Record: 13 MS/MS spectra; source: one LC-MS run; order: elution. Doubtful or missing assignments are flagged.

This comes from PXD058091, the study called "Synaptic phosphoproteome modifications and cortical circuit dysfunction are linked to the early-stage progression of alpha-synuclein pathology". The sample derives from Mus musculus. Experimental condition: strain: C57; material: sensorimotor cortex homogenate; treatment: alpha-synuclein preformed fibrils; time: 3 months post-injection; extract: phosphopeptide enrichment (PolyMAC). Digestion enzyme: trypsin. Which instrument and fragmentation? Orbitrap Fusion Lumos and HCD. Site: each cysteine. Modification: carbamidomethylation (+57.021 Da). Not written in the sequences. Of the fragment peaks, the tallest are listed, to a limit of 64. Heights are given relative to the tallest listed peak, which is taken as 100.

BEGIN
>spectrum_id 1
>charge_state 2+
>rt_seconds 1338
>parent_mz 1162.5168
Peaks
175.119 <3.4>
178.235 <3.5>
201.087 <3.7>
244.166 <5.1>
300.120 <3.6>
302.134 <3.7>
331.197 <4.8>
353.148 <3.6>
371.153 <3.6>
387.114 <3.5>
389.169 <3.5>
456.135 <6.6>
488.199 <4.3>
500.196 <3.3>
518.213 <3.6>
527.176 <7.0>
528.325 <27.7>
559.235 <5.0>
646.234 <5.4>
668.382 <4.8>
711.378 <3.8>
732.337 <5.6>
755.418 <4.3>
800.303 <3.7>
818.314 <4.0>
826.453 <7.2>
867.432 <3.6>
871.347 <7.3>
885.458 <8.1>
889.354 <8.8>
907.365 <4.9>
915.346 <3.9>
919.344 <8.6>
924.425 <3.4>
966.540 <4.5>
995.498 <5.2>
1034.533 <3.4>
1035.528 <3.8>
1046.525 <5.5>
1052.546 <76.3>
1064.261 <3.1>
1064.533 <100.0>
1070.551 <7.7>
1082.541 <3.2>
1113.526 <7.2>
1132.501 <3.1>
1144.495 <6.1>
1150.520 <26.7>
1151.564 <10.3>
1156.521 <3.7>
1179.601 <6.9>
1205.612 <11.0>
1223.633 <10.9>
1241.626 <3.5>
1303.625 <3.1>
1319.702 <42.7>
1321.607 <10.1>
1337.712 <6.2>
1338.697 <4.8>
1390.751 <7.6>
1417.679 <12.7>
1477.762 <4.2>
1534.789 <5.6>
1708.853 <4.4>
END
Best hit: AETSESSGSAPAVPEASAS[Phospho]PKQR
ID confidence: 90%
Other candidates: none close
Elemental formula: C91H151N28O41P
Taxon: Mus musculus
Assigned peaks: {"y_10-H3PO4": 1052.546, "y_13-H3PO4": 1319.702, "y_4": 528.325, "y_10": 1150.520, "y_13": 1417.679, "b_10-H2O": 889.354, "y_14-H3PO4": 1390.751, "prec-H3PO4++": 1113.526, "y_8-H3PO4": 826.453, "y_16-H3PO4": 1534.789, "b_10": 907.365, "y_6-H3PO4": 668.382, "y_18-H3PO4": 1708.853, "y_7-H3PO4": 755.418, "y_15-H3PO4": 1477.762, "b_9-H2O": 818.314, "b_2": 201.087, "b_13-H2O": 1156.521, "b_3": 302.134, "b_4-H2O": 371.153, "b_5": 518.213, "b_4": 389.169, "y_8": 924.425, "y_1": 175.119, "b_5-H2O": 500.196, "y_10-H2O": 1132.501}

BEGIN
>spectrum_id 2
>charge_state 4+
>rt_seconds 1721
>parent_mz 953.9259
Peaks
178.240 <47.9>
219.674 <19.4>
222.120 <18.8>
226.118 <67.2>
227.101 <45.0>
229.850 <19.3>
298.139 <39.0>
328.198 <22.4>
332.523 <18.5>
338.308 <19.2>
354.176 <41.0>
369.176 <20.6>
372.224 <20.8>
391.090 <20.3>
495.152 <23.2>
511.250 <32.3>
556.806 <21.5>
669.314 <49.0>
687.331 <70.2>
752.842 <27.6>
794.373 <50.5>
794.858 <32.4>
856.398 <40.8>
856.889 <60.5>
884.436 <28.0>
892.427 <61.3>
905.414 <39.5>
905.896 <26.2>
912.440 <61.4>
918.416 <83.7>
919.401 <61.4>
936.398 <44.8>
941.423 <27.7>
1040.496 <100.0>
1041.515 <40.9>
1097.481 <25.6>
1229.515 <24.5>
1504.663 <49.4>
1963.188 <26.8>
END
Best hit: KAQEETPQQPEAAAAVTT[Phospho]PVT[Phospho]PAGHSHPETNSNEK
ID confidence: 75%
Other candidates: KAQEETPQQPEAAAAVT[Phospho]TPVT[Phospho]PAGHSHPETNSNEK - 15%
Same sequence; the site is what is uncertain.
Taxon: Mus musculus
Assigned peaks (first sequence): {"b_9": 1040.496, "y_8": 918.416, "b_6": 687.331, "int. PQ": 226.118, "b_8": 912.440, "y_17-H3PO4++": 892.427, "y_14": 1504.663, "b_12++": 669.314, "int. PE": 227.101, "int. PQQ": 354.176, "int. PEA": 298.139, "int. PEAAAA": 511.250, "y_14++": 752.842, "y_23-H2O++": 1229.515, "b_3": 328.198, "int. PEAA": 369.176}

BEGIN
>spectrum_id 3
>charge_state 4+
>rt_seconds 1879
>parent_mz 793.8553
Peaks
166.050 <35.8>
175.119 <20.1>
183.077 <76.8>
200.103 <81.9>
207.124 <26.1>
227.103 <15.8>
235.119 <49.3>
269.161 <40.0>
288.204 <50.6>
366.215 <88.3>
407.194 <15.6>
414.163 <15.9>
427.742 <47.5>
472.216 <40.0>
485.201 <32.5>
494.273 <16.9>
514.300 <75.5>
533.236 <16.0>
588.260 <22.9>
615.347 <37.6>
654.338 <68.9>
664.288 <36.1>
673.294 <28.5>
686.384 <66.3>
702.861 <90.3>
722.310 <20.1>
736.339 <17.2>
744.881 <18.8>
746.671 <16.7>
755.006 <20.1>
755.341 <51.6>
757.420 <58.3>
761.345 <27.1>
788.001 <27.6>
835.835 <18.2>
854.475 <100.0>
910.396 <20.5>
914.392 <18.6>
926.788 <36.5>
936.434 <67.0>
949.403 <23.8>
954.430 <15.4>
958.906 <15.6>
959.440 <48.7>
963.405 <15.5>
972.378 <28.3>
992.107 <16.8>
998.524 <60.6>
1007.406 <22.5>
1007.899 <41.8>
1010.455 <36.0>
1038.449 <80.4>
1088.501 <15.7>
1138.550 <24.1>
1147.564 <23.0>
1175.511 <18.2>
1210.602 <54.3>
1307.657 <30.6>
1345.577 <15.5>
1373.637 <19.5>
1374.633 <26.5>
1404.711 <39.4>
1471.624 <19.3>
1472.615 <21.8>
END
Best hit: AQPSDNAPEKGNKS[Phospho]PS[Phospho]PPPDGSPAATPEIR
ID confidence: 85%
Other candidates: AQPS[Phospho]DNAPEKGNKS[Phospho]PSPPPDGSPAATPEIR - 5%
Same sequence; the site is what is uncertain.
Elemental formula: C127H204N38O53P2
Taxon: Mus musculus
Assigned peaks (first sequence): {"y_8": 854.475, "y_14++": 702.861, "b_2": 200.103, "b_2-NH3": 183.077, "y_4": 514.300, "y_13++": 654.338, "y_6": 686.384, "y_10": 998.524, "y_7": 757.420, "y_12": 1210.602, "y_21+++ M+1": 755.341, "y_2": 288.204, "y_8++": 427.742, "a_3": 269.161, "y_14": 1404.711, "y_5": 615.347, "int. PSDNA": 485.201, "y_13": 1307.657, "b_9": 910.396, "y_1": 175.119, "y_21+++": 755.006, "int. PSDN": 414.163, "int. PE": 227.103, "int. PPPD": 407.194}

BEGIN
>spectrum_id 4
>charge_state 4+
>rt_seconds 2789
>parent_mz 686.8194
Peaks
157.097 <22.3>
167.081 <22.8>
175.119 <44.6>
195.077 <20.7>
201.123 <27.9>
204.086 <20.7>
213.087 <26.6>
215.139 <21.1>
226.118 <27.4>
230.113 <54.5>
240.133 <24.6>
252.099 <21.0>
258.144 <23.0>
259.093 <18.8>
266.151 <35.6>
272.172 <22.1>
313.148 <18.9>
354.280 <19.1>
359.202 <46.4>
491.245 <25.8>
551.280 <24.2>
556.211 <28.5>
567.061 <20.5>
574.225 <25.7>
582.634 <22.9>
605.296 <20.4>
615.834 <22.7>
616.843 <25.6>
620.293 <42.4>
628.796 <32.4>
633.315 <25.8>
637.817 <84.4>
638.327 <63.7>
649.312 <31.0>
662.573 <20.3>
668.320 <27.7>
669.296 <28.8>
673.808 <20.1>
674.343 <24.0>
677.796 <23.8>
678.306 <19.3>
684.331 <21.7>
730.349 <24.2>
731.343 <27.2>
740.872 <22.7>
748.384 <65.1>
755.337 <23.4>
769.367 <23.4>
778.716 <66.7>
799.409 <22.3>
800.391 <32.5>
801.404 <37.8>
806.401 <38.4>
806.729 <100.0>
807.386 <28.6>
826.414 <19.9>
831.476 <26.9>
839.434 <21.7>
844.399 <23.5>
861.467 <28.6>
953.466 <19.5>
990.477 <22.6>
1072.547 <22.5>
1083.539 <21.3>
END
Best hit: TQT[Phospho]PSETRDISISEEEIKESQEK
ID confidence: 60%
Other candidates: TQTPSETRDIS[Phospho]ISEEEIKESQEK - 10%; TQTPS[Phospho]ETRDISISEEEIKESQEK - 10%; something else - 20%
Same sequence; the site is what is uncertain.
Taxon: Mus musculus
Assigned peaks (first sequence): {"y_20+++": 778.716, "y_6": 748.384, "b_2": 230.113, "y_5": 620.293, "y_7": 861.467, "y_11++": 668.320, "b_2-NH3": 213.087, "y_4": 491.245, "y_9-H2O++": 551.280, "y_17+++": 674.343, "y_2-H2O": 258.144, "b_3-H3PO4": 313.148}

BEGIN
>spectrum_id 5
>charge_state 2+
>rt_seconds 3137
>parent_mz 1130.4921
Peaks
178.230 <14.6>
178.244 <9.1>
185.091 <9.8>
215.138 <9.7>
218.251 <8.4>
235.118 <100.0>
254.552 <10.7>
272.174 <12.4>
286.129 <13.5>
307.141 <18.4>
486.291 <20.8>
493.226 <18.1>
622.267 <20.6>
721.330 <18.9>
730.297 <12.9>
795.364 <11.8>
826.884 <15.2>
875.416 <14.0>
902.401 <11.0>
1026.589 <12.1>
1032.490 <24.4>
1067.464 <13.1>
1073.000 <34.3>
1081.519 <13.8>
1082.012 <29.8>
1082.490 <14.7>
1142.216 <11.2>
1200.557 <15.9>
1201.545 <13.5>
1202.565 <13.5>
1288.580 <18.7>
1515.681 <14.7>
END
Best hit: HPS[Phospho]IETLDSPTGSHVEWCK
ID confidence: 45%
Other candidates: HPSIETLDS[Phospho]PTGSHVEWCK - 25%; HPSIET[Phospho]LDSPTGSHVEWCK - 15%
Same sequence; the site is what is uncertain.
Taxon: Mus musculus
Assigned peaks (first sequence): {"b_2": 235.118, "prec-H3PO4++ M+1": 1082.012, "y_4": 622.267, "y_5": 721.330, "y_2": 307.141, "y_3": 493.226, "y_10": 1200.557, "y_13": 1515.681, "b_8-H3PO4": 875.416, "prec-H3PO4++": 1081.519, "int. SP": 185.091, "int. TL": 215.138}

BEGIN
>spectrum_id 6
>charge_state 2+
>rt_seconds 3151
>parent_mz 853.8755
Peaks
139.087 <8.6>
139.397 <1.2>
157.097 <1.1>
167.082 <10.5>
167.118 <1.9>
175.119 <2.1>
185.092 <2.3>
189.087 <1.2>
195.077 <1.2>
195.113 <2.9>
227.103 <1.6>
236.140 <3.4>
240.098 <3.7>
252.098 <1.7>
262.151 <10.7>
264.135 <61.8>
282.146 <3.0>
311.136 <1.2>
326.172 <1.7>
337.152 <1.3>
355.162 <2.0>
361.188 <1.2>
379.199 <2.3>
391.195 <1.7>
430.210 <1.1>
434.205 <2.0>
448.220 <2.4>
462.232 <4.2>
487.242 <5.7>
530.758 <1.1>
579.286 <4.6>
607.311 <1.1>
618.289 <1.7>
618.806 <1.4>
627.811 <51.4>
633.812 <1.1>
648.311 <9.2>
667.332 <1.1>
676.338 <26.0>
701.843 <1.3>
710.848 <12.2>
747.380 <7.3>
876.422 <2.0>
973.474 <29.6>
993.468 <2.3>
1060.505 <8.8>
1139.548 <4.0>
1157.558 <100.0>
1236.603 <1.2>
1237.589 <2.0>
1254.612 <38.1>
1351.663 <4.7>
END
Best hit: STS[Phospho]PPPSPEVWAESR
ID confidence: 99%
Other candidates: none close
Elemental formula: C71H108N19O28P
Taxon: Mus musculus
Assigned peaks: {"y_10": 1157.558, "int. PPS-H2O": 264.135, "y_11++": 627.811, "y_11": 1254.612, "y_8": 973.474, "y_12++": 676.338, "y_13-H3PO4++": 710.848, "y_2": 262.151, "int. PS-H2O": 167.082, "y_5": 648.311, "y_9": 1060.505, "y_6": 747.380, "y_8++": 487.242, "y_12": 1351.663, "y_10++": 579.286, "y_4": 462.232, "y_10-H2O": 1139.548, "int. PPS": 282.146, "int. PP": 195.113, "int. PS": 185.092, "int. PPPS": 379.199, "y_1": 175.119, "y_11-NH3": 1237.589, "y_7": 876.422, "b_4-H3PO4": 355.162, "int. PP-CO": 167.118, "y_3": 391.195, "int. PEV": 326.172, "int. PE": 227.103, "y_11-H2O++": 618.806, "b_2": 189.087, "y_11-H2O": 1236.603, "y_9++": 530.758, "int. PS-CO": 157.097, "y_12-H2O++": 667.332, "int. PPSPEV": 607.311}

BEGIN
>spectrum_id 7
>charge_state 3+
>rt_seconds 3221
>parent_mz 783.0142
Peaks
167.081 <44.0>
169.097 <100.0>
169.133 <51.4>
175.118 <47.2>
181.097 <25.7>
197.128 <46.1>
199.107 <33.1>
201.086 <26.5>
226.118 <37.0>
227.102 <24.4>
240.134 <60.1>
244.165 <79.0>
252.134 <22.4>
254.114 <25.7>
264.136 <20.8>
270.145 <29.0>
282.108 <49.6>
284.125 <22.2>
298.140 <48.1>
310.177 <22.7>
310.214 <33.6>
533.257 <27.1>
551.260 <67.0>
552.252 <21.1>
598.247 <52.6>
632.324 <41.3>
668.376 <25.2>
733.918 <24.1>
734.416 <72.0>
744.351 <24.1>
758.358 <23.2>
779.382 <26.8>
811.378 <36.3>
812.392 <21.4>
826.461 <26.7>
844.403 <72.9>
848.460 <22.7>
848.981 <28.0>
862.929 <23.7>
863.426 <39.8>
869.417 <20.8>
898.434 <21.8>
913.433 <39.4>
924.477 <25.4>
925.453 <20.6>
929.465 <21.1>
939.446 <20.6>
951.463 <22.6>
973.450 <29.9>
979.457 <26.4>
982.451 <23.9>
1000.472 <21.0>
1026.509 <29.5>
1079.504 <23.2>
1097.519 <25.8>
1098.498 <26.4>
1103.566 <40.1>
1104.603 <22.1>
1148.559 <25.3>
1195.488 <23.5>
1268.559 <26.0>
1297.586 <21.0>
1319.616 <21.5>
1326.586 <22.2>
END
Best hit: HQDGLPY[Phospho]IDDSPSSSPHLSSK
ID confidence: 30%
Other candidates: HQDGLPYIDDS[Phospho]PSSSPHLSSK - 30%; something else - 40%
Same sequence; the site is what is uncertain.
Assigned peaks (first sequence): {"b_5": 551.260, "y_10": 1026.509, "b_5-H2O": 533.257, "y_6": 668.376, "y_13-NH3": 1326.586, "y_9": 929.465}

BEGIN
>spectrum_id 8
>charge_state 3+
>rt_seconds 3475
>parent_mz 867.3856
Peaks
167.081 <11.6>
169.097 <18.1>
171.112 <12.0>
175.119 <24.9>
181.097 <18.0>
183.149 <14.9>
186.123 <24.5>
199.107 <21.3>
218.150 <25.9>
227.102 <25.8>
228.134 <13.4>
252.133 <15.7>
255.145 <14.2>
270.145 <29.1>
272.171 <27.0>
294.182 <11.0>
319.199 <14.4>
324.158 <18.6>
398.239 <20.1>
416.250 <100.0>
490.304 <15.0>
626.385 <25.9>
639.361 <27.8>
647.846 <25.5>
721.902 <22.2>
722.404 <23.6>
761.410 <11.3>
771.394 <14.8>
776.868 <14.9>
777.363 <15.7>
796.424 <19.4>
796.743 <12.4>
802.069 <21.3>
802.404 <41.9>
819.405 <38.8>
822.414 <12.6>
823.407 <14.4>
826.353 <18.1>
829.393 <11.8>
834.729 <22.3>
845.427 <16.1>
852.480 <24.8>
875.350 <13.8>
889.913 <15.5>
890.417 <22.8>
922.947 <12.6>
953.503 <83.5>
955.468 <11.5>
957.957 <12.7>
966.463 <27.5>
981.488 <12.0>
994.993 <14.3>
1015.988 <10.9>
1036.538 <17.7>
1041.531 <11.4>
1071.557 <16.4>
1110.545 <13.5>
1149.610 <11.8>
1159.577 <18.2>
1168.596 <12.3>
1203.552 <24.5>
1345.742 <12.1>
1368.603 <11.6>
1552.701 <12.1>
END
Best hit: KGS[Phospho]S[Phospho]EESVDEDRGLVPEPLPTAK
ID confidence: 45%
Other candidates: KGS[Phospho]SEES[Phospho]VDEDRGLVPEPLPTAK - 30%; KGSS[Phospho]EES[Phospho]VDEDRGLVPEPLPTAK - 15%
Same sequence; the site is what is uncertain.
Taxon: Mus musculus
Assigned peaks (first sequence): {"y_4": 416.250, "int. PTA": 270.145, "y_6": 626.385, "y_2": 218.150, "y_8": 852.480, "b_2": 186.123, "prec-H3PO4+++": 834.729, "y_4-H2O": 398.239, "int. PEP": 324.158, "b_2-NH3": 169.097, "int. PTA-H2O": 252.133, "y_3": 319.199, "b_3-H3PO4": 255.145, "y_14++": 761.410}

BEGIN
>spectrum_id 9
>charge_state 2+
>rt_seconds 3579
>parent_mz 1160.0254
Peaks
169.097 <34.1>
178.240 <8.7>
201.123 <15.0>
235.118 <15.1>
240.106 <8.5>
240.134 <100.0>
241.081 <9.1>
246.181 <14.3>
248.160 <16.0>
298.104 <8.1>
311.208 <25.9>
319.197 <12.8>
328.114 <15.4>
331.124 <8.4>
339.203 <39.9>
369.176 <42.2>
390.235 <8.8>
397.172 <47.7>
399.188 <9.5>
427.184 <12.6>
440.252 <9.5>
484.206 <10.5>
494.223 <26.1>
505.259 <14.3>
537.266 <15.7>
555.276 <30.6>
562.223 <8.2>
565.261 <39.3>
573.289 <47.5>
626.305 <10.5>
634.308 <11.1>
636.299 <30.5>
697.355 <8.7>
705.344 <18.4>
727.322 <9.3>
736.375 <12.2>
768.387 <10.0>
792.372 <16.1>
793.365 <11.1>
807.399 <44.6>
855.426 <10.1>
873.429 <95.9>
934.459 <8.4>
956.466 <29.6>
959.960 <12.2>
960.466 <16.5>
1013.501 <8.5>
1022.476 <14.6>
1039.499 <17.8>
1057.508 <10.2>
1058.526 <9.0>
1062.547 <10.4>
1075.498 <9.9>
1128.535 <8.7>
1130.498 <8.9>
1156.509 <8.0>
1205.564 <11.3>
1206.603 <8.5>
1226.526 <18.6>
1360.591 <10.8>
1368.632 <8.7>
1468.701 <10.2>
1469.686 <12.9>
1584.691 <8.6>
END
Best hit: [Gln->pyro-Glu]-QADVPAAVTDAAATT[Phospho]PAAEDAATK
ID confidence: 98%
Other candidates: none close
Elemental formula: C94H152N25O41P
Taxon: Mus musculus
Assigned peaks: {"int. PAA": 240.134, "y_9": 873.429, "b_4": 397.172, "a_4": 369.176, "int. VPAA": 339.203, "b_6": 565.261, "int. PAAVTD": 555.276, "b_7": 636.299, "y_10-H3PO4": 956.466, "b_5": 494.223, "y_12": 1226.526, "y_7": 705.344, "y_2": 248.160, "a_6": 537.266, "b_11": 1022.476, "y_5": 505.259, "y_3": 319.197, "y_6": 634.308, "int. PAAED": 484.206, "y_11-H3PO4": 1057.508, "y_9-H2O": 855.426, "b_12-H2O": 1075.498, "int. PAAVT": 440.252, "y_4": 390.235, "y_16": 1584.691, "b_3": 298.104}

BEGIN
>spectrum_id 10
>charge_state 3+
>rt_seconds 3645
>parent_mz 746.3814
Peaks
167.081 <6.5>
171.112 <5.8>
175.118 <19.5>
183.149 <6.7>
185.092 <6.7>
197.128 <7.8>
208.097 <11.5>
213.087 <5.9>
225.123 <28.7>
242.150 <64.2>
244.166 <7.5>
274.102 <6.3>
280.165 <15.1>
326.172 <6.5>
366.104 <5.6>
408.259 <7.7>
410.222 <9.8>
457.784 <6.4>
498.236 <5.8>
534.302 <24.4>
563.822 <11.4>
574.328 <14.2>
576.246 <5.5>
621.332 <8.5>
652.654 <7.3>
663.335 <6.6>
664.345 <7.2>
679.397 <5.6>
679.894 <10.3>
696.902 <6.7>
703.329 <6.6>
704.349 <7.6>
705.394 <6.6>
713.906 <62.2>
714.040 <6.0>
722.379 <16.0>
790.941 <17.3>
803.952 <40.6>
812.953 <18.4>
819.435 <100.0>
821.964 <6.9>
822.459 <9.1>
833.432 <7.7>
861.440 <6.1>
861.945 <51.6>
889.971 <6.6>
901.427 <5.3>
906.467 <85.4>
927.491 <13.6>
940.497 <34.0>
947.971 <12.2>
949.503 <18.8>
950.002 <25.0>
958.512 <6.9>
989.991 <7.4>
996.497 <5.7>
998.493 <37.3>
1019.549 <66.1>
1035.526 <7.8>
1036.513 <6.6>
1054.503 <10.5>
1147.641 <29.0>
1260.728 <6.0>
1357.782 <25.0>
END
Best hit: LQTGDPTS[Phospho]PIKLSPTSPVYR
ID confidence: 98%
Other candidates: none close
Elemental formula: C96H158N25O34P
Taxon: Mus musculus
Assigned peaks: {"y_7": 819.435, "y_8": 906.467, "y_9": 1019.549, "b_2": 242.150, "y_13-H3PO4++": 713.906, "y_15++": 861.945, "y_18++": 998.493, "y_10": 1147.641, "b_2-NH3": 225.123, "y_12": 1357.782, "y_18-H3PO4++ M+1": 950.002, "y_4": 534.302, "y_1": 175.118, "y_18-H3PO4++": 949.503, "y_15-H3PO4++": 812.953, "y_6": 722.379, "y_10++": 574.328, "y_17++": 947.971, "y_7++": 410.222, "y_5": 621.332, "int. PV": 197.128, "int. SP": 185.092, "int. SP-H2O": 167.081, "b_3-NH3": 326.172, "int. TGD": 274.102, "y_11": 1260.728, "int. DP": 213.087, "int. PTS[Phospho]": 366.104, "y_12++": 679.397, "int. PTS[Phospho]PI": 576.246}

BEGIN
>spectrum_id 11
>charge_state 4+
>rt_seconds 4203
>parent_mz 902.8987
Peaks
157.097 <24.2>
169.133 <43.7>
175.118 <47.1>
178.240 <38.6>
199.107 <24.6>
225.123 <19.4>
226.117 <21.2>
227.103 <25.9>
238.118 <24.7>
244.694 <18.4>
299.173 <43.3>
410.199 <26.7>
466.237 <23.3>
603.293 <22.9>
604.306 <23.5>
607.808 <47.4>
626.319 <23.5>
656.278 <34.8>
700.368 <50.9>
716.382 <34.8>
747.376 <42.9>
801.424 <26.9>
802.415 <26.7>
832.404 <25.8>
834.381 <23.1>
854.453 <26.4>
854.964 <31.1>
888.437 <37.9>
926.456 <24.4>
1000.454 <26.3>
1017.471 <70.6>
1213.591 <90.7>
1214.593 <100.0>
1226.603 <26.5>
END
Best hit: QGLQMDILKS[Phospho]EGEPCGDEGAEAPVEGDIHYQR
ID confidence: 90%
Other candidates: none close
Elemental formula: C147H231N42O58PS2
Taxon: Mus musculus
Assigned peaks: {"y_10 M+1": 1214.593, "y_10": 1213.591, "y_8": 1017.471, "y_1": 175.118, "b_3": 299.173, "y_7": 888.437, "b_6-NH3": 656.278, "y_5": 716.382, "b_4-NH3": 410.199, "y_8-NH3": 1000.454, "y_3": 466.237, "y_4": 603.293}

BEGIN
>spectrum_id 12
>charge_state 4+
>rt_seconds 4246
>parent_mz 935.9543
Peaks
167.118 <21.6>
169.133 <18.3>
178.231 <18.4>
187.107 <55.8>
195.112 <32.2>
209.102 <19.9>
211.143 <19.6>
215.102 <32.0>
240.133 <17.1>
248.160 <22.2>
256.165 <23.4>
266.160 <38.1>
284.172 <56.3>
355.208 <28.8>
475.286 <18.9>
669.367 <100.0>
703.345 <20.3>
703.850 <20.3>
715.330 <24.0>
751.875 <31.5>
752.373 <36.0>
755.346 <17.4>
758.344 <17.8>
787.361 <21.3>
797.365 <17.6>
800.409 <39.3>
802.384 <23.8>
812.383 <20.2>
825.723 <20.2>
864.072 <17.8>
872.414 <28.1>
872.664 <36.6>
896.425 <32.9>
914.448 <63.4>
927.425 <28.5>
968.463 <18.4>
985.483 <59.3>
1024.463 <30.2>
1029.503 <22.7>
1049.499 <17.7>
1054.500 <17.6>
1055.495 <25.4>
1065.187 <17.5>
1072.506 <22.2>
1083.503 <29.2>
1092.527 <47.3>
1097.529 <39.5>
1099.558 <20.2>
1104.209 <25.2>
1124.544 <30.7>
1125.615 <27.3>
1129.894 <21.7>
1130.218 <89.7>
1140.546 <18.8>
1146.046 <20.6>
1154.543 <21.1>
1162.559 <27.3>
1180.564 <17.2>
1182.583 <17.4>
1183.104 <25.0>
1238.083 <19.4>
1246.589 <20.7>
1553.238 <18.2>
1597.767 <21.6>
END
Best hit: AAIPPPVYEEPDRPRS[Phospho]PTGPSNSFLANMGGTVAHK
ID confidence: 55%
Other candidates: AAIPPPVYEEPDRPRSPTGPS[Phospho]NSFLANMGGTVAHK - 10%; AAIPPPVYEEPDRPRSPTGPSNS[Phospho]FLANMGGTVAHK - 10%; AAIPPPVYEEPDRPRSPT[Phospho]GPSNSFLANMGGTVAHK - 10%; something else - 15%
Same sequence; the site is what is uncertain.
Taxon: Mus musculus
Assigned peaks (first sequence): {"y_7": 669.367, "y_9": 914.448, "y_10": 985.483, "y_2": 284.172, "y_8": 800.409, "y_2-H2O": 266.160, "y_3": 355.208, "y_32+++": 1162.559, "int. PPVYEE": 715.330, "b_3": 256.165, "y_10-NH3": 968.463}

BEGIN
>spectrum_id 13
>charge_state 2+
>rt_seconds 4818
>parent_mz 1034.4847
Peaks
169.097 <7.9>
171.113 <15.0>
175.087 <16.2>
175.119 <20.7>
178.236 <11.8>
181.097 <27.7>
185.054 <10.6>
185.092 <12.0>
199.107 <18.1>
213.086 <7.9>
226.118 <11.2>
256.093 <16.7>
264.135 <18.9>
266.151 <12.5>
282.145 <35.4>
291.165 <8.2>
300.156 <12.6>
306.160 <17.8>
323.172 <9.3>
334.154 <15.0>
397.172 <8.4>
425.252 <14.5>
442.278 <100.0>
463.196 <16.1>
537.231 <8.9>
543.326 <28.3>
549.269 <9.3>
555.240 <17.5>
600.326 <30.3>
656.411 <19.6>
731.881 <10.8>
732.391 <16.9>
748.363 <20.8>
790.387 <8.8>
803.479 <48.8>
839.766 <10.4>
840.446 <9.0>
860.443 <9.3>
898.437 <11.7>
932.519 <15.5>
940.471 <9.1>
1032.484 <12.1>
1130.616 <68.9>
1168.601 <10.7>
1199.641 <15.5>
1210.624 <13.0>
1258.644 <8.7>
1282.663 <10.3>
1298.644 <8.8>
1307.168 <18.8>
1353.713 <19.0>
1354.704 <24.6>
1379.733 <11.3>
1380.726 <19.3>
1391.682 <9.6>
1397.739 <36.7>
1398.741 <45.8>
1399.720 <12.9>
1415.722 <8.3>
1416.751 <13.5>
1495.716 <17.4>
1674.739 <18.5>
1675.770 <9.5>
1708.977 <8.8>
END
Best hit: DSAPTTPTS[Phospho]PTEFLTPGLR
ID confidence: 99%
Other candidates: none close
Elemental formula: C87H139N22O34P
Taxon: Mus musculus
Assigned peaks: {"y_4": 442.278, "y_10": 1130.616, "y_7": 803.479, "y_13-H3PO4 M+1": 1398.741, "y_13-H3PO4": 1397.739, "int. PTT-H2O": 282.145, "y_11-H3PO4++": 600.326, "y_5": 543.326, "int. PT-H2O": 181.097, "y_13++": 748.363, "y_1": 175.119, "y_6": 656.411, "int. PT": 199.107, "b_6-H2O": 555.240, "y_13": 1495.716, "b_3-H2O": 256.093, "y_8": 932.519, "y_11-H3PO4": 1199.641, "int. GL": 171.113, "y_4-NH3": 425.252, "int. PTT": 300.156, "b_2-H2O": 185.054, "int. AP": 169.097}